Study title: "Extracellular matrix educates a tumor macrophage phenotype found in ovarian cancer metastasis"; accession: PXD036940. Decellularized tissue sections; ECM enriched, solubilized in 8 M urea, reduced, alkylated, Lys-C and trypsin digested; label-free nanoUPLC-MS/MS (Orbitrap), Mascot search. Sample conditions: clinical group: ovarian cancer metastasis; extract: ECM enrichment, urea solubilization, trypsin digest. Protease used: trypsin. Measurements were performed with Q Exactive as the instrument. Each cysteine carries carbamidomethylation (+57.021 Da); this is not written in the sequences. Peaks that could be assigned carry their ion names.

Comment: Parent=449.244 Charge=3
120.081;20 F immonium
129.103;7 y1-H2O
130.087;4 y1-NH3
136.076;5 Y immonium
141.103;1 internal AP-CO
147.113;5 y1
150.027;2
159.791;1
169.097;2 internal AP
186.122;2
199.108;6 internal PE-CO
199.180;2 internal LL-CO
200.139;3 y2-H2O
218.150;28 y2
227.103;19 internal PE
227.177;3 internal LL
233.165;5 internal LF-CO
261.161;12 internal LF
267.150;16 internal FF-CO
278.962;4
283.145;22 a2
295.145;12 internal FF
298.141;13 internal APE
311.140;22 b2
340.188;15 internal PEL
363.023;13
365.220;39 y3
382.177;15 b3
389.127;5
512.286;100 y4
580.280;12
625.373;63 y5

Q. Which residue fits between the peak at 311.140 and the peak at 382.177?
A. Gap of 71.037 observed, consistent with residue mass 71.037 for alanine (A).

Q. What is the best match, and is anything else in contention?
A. FYAPELLFFAK (confidence 0.99)

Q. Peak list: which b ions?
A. b2 and b3.

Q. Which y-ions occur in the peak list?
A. y1, y2, y3, y4 and y5.

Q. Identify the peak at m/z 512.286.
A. The ion observed at m/z 512.286 is y4. It represents the last 4 residues (FFAK), charge 1+.

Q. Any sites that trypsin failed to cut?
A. There are none.